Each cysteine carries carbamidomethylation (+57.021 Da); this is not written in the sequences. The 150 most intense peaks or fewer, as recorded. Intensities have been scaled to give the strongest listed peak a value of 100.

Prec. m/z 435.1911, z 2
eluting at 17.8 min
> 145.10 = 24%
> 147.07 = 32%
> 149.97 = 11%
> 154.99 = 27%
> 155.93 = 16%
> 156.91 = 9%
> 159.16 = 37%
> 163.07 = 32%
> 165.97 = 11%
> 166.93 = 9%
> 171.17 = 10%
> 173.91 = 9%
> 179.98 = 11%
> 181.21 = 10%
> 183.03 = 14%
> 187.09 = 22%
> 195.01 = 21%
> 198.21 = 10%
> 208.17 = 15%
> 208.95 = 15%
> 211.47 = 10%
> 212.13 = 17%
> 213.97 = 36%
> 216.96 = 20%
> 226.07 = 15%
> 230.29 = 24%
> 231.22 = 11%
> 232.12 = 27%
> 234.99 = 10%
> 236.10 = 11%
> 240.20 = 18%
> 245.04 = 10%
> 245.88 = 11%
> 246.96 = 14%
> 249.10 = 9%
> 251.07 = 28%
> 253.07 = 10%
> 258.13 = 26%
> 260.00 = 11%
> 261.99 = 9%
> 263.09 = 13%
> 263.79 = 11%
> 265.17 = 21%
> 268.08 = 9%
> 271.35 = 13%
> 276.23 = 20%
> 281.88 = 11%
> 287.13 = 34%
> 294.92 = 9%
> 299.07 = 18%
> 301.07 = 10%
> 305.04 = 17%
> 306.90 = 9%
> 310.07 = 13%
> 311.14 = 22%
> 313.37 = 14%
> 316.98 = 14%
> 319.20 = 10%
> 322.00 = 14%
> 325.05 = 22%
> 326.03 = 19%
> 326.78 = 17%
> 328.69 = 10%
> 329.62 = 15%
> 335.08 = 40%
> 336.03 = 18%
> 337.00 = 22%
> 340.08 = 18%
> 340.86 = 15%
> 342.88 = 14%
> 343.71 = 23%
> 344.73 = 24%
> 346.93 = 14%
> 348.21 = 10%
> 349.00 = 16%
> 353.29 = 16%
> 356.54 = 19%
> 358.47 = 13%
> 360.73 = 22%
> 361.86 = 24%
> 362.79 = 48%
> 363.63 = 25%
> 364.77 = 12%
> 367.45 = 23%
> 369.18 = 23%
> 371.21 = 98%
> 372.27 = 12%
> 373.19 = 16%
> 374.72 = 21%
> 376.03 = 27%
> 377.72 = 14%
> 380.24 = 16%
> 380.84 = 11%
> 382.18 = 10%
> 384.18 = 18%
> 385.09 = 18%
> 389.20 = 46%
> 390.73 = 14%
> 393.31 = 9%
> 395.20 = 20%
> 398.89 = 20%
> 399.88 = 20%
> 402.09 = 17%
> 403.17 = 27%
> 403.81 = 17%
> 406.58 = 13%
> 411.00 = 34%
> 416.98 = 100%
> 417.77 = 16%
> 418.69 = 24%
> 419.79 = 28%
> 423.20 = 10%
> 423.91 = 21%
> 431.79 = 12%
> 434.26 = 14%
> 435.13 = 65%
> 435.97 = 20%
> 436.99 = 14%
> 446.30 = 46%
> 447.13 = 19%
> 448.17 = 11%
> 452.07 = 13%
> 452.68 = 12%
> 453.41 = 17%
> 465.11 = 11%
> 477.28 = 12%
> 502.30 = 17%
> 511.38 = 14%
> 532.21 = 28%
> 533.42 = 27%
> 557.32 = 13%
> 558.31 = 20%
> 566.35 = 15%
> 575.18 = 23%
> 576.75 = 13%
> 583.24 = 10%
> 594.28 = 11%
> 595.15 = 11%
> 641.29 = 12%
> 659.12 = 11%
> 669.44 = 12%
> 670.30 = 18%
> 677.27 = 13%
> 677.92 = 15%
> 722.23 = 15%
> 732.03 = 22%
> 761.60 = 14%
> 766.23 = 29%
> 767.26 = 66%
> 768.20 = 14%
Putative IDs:
#1 M[+15.9949]M[+15.9949]EGIEK (90%)
Mods: oxidation on M1 and oxidation on M2 | Molecular formula: C34H60N8O14S2 | Monoisotopic mass: 868.3670 Da | Precursor mass error: +0.7 ppm | Bond coverage: 6 of 6 | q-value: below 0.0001 | Precursor neutral mass: 868.368 Da | Stretches of unproven order: none
Labelled peaks:
y1 147.07
y2 276.23
b2 294.92
y3 389.20
y4 446.30
y4 iso1 447.13
y5 575.18
b5 594.28
y6 722.23

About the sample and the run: Organism(s): Filifactor alocis. Experimental condition: material: cells; medium: fastidious anaerobe agar; time: 3 days; extract: tryptic digest (PreOmics iST). Digestion: trypsin. Fragmentation by HCD; spectra measured on Orbitrap Fusion. Fragment masses are of low resolution, good to about 0.5 m/z.